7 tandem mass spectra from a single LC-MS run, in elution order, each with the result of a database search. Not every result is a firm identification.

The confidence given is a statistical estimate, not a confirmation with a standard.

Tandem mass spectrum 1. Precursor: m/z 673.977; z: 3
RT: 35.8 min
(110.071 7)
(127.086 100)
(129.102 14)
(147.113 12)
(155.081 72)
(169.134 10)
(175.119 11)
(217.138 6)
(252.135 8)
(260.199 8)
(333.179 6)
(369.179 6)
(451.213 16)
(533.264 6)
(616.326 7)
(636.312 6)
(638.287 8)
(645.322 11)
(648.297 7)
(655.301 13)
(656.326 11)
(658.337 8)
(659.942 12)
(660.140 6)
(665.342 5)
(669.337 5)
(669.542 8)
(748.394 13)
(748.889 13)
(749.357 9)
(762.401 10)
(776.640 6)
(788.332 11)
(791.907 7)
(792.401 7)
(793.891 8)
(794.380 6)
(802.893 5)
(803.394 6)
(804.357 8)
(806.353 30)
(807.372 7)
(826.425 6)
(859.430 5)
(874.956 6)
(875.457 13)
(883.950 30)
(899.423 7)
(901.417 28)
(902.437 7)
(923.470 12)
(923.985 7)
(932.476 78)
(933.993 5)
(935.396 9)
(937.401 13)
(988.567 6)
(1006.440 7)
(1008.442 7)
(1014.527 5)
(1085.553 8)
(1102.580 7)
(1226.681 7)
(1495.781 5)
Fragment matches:
y1+ +K	147.11
y3+ +GE	333.18
y5+ +AE	533.26
y8+ +GT[-18.0106]D	788.33
y9+ +M[+15.9949]	935.40
b5+	658.34
b7+ +QD	901.42
b7++	451.21
b9+ +LA	1085.55
b17++	937.40
y1-H2O+	129.10
Candidates: {"LC[+57.0215]RVEQDLAM[+15.9949]GT[-18.0106]DAEGEK": "30%", "other": "70%"}

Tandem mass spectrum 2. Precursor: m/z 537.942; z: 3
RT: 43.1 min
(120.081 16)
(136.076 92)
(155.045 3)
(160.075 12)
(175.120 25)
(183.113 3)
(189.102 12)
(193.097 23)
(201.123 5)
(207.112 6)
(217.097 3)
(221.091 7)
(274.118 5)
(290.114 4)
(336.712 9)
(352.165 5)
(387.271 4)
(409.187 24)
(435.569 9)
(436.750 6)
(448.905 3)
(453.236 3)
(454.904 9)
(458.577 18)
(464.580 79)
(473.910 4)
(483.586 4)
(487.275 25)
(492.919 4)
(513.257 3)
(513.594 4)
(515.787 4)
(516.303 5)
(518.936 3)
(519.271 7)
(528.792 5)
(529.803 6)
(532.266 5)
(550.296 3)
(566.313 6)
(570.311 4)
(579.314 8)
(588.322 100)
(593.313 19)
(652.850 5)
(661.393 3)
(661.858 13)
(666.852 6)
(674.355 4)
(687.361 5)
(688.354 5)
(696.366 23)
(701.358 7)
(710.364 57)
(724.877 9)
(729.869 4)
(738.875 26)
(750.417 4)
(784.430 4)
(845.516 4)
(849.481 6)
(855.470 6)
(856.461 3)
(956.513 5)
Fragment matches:
y1+ +R	175.12
y3+ +IV	387.27
y5++ +RE	336.71
y7++ +AE	436.75
y8++ +T	487.28
y9++ +T[-18.0106]	528.79
y10++ +T	579.31
y11++ +F	652.85
y11+++	435.57
y12++ +S	696.37
y12+++	464.58
y13+++ +Y	518.94
b2+ +GY	221.09
y6-NH3+	784.43
y7-NH3+	855.47
y8-NH3+	956.51
y10-H2O++	570.31
y12-H2O++	687.36
b3-H2O+	290.11
a2+	193.10
precursor-NH3+++	532.27
immonium F	120.08
immonium Y	136.08
Candidates: {"GYSFTT[-18.0106]TAEREIVR": "65%", "GYS[-18.0106]FTTTAEREIVR": "20%", "other": "15%"}
Localization is not certain.

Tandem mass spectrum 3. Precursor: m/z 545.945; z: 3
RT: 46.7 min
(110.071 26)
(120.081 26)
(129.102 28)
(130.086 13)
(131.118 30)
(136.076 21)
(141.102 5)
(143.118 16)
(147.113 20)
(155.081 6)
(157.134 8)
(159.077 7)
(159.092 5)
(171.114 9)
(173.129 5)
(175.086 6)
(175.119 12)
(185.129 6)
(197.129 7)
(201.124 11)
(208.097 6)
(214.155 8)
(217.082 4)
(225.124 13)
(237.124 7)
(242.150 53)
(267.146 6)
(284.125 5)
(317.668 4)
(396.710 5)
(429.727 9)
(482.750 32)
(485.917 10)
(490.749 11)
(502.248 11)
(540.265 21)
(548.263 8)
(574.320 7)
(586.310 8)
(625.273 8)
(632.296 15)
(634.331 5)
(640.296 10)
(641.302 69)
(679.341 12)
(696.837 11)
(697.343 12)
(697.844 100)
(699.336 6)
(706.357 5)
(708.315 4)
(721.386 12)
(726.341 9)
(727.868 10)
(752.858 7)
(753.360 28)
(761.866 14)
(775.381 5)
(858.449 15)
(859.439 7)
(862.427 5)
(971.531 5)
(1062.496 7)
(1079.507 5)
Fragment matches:
y1+ +R	175.12
y6++	396.71
y8++ +TA	482.75
y9++ +D	540.27
y10++ +W[+15.9949]	641.30
y11++ +I	697.84
y12++ +Q	761.87
b2+ +LQ	242.15
y6-NH3+	775.38
y9-NH3+	1062.50
y10-H2O++	632.30
y12-NH3++	753.36
b2-NH3+	225.12
a2+	214.16
internal DT	217.08
immonium F	120.08
immonium W	159.09
Candidates: {"LQIW[+15.9949]DTAGQERFR": "40%", "IQLW[+15.9949]DTAGQERFR": "15%", "LQLW[+15.9949]DTAGQERFR": "15%", "other": "30%"}
Mass alone cannot separate the I and L versions.

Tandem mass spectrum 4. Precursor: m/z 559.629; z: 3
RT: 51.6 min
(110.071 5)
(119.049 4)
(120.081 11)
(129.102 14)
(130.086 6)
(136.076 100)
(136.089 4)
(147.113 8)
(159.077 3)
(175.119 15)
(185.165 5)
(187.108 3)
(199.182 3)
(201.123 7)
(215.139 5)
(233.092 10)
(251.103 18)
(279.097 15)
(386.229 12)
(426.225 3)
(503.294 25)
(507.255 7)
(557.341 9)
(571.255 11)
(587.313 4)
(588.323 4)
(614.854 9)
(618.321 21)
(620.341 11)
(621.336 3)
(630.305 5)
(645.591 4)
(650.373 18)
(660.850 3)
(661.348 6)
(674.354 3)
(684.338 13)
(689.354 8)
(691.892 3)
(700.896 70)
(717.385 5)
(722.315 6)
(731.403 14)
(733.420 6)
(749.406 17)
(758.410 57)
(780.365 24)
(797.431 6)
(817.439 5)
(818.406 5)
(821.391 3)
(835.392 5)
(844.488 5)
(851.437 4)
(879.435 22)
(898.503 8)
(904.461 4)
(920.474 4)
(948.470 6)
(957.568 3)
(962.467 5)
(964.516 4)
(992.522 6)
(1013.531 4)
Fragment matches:
y1+ +K	147.11
y5+	571.26
y6+ +L	684.34
y7+ +I	797.43
b6+	780.37
b7+ +V	879.44
b8+ +I	992.52
y1-H2O+	129.10
y1-NH3+	130.09
y5-CH4SO+	507.26
y6-CH4SO+	620.34
y7-CH4SO+	733.42
a7+	851.44
immonium Y	136.08
Candidates: {"YYRAPEVILGM[+15.9949]GYK at M+1": "60%", "other": "40%"}

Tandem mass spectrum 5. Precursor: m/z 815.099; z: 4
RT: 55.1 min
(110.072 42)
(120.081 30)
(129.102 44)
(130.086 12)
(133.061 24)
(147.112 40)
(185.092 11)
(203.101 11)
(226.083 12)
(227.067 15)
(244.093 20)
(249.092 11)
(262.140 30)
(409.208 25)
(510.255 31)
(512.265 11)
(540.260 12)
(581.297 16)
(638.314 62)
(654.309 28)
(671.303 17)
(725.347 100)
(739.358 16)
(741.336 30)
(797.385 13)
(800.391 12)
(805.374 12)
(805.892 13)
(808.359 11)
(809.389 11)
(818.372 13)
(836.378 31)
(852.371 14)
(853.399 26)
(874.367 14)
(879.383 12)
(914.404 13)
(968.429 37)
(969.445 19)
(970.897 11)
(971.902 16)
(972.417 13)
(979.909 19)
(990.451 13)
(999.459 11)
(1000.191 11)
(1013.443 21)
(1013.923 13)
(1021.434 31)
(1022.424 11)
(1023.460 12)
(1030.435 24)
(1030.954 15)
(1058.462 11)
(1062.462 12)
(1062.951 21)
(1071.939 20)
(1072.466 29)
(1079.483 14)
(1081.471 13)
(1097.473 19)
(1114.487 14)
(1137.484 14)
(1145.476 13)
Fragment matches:
y1+ +K	147.11
y2+ +D	262.14
y3+ +F	409.21
y4+ +T	510.26
y5+ +A	581.30
y6+ +G	638.31
y7+ +S	725.35
y8+ +Q	853.40
y9+ +D	968.43
y10+ +E	1097.47
b5+	540.26
b6+ +M	671.30
b16++	979.91
b17++ +T	1030.44
b19++ +TE	1145.48
y1-H2O+	129.10
y1-NH3+	130.09
y8-NH3+	836.38
b16-H2O++	970.90
b17-H2O++	1021.43
a5+	512.27
internal TT-H2O	185.09
internal TT	203.10
internal DQ	244.09
immonium H	110.07
immonium F	120.08
Candidates: {"MTVAHMW[+31.9898]FDNQIHEADTTEDQSGATFDK": "75%", "other": "25%"}

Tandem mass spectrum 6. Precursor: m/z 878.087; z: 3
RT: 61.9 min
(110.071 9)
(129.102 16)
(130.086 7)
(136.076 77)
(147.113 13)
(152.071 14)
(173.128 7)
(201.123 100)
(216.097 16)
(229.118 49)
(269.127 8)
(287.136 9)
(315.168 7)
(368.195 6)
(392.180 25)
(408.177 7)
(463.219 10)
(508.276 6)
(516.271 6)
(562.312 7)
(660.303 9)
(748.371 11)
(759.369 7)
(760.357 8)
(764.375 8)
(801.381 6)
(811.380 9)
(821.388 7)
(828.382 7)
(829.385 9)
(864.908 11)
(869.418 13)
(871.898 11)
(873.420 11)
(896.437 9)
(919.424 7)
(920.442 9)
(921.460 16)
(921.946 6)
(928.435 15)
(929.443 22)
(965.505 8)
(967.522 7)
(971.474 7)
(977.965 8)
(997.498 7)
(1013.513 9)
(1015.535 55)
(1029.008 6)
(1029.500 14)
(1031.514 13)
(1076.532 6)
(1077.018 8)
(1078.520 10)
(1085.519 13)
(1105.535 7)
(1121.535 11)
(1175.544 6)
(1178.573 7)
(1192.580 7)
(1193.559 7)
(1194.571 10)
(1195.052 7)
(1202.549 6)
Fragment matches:
y1+ +K	147.11
y4+ +RMQ	562.31
y6+ +AD	748.37
y9+ +PGI	1015.54
y9++	508.28
y15++	828.38
y16++ +S	871.90
y17++ +L	928.44
y18++ +V	977.97
y20++ +NT	1085.52
y22++ +YA	1202.55
b2+ +DL	229.12
b3+ +Y	392.18
b4+ +A	463.22
y1-H2O+	129.10
y1-NH3+	130.09
y17-CH4SO++	896.44
y17-H2O++	919.42
y20-H2O++	1076.53
y20-NH3++	1077.02
y22-H2O++	1193.56
b6-H2O+	660.30
b7-H2O+	759.37
b7-NH3+	760.36
b8-NH3+	873.42
a2+	201.12
internal NT	216.10
internal ANT-H2O	269.13
internal ANT	287.14
internal NTV	315.17
immonium Y	136.08
Candidates: {"DLYANTVLSGGS[+27.9949]TM[+15.9949]YPGIADRMQK": "45%", "DLYANTVLSGGST[+27.9949]M[+15.9949]YPGIADRMQK": "25%", "DLYANTVLSGGST[+27.9949]MYP[+15.9949]GIADRMQK": "10%", "other": "20%"}
Localization is not certain.
Taxon: Homo sapiens

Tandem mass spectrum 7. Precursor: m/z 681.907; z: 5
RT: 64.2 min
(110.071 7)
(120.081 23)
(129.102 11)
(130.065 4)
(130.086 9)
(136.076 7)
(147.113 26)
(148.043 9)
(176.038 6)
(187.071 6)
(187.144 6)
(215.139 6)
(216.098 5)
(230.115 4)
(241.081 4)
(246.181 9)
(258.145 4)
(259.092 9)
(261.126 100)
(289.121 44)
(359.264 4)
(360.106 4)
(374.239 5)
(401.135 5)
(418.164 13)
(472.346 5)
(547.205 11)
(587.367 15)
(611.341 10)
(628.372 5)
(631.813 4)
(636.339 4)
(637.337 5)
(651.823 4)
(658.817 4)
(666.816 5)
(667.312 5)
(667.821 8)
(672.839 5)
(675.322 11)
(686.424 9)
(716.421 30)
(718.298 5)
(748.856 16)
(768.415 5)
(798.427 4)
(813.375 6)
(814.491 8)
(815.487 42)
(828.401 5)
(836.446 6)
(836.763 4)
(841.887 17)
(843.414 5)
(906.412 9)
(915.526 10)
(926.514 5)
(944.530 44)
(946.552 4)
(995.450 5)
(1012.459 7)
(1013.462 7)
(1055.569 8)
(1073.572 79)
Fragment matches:
y1+ +K	147.11
y12++	675.32
y13++ +F	748.86
y14++ +E	813.38
y15++ +G	841.89
b5+	611.34
b11++	667.82
y1-H2O+	129.10
y1-NH3+	130.09
y2-H2O+	258.15
b11-H2O++	658.82
immonium H	110.07
immonium F	120.08
immonium Y	136.08
Candidates: {"RAFVHW[+31.9898]YVGEGMEEGEFSEAREDMAALEK": "20%", "RAFVHWYVGEGM[+31.9898]EEGEFSEAREDMAALEK": "15%", "other": "65%"}
Localization is not certain.

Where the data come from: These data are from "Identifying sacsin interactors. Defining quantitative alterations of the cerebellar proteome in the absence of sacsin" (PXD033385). Species listed for the study: Homo sapiens and Mus musculus. Conditions of this sample: strain: C57BL/6; material: cerebellum; genotype: wild type; extract: whole tissue lysate (8 M urea); method: Orbitrap Exploris 480. enzyme=trypsin. Precursors were fragmented using HCD.